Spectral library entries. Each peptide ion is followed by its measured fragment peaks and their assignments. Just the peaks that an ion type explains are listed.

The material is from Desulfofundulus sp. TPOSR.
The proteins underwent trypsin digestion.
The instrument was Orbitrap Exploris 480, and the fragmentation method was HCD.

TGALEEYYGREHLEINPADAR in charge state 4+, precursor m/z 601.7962
(131.082 41.7) <a2>
(159.077 97.6) <b2>
(175.120 20.4) <y1>
(230.114 43.8) <b3>
(246.157 95.1) <y2>
(265.142 25.9) <y5^2>
(339.166 65.9) <int. EIN-18>
(357.177 66.1) <int. EIN>
(529.275 100.0) <y5>
(643.318 37.4) <y6>
(687.990 18.4) <y17^3>
(739.383 21.3) <y13^2>
(756.411 26.6) <y7>
(768.375 27.1) <y20^3>
(820.914 30.5) <y14^2>
(824.889 25.6) <b14^2>
(885.443 28.1) <y8>
(902.443 29.5) <y15^2>
(966.977 27.0) <y16^2>
(1031.479 21.6) <y17^2>
Assignment confidence: very high

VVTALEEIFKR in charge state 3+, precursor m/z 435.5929
(102.056 6.1) <imm E>
(145.098 40.7) <int. TA-28>
(157.134 9.9) <int. AL-28>
(171.150 100.0) <a2>
(173.093 48.2) <int. TA>
(173.130 5.7) <int. VT-28>
(175.120 19.5) <y1>
(185.130 5.9) <int. AL>
(199.145 26.7) <b2>
(201.125 5.7) <int. VT>
(215.141 8.4) <int. LE-28>
(243.136 11.2) <int. LE>
(286.178 10.6) <int. TAL>
(303.215 7.0) <y2>
(372.177 5.3) <int. LEE>
(402.224 6.6) <y6-18^2>
(411.232 9.2) <y6^2>
(450.285 21.3) <y3>
(467.773 36.9) <y7^2>
(503.293 28.3) <y8^2>
(544.814 5.2) <y9-18^2>
(553.815 51.4) <y9^2>
(563.367 23.5) <y4>
(594.343 6.7) <y10-18^2>
(603.351 5.4) <y10^2>
(692.412 53.5) <y5>
(803.442 6.4) <y6-18>
(821.456 80.0) <y6>
(934.539 54.7) <y7>
(1005.576 10.6) <y8>
Assignment confidence: very high

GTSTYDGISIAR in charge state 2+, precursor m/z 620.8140
(131.082 13.2) <a2>
(136.076 38.4) <imm Y>
(141.066 4.4) <b2-18>
(159.077 16.6) <b2>
(161.093 7.1) <int. TS-28>
(171.077 5.8) <int. TS-18>
(175.120 13.2) <y1>
(189.088 8.6) <int. TS>
(228.100 11.8) <b3-18>
(246.157 8.4) <y2>
(279.100 3.8) <int. YD>
(329.146 11.6) <b4-18>
(359.242 5.4) <y3>
(446.274 38.0) <y4>
(492.215 3.3) <b5-18>
(559.360 10.0) <y5>
(611.811 3.4) <parent-18^2>
(616.380 73.4) <y6>
(713.401 3.8) <y7-18>
(731.407 100.0) <y7>
(894.472 71.0) <y8>
(995.519 27.1) <y9>
(1082.552 25.4) <y10>
Assignment confidence: very high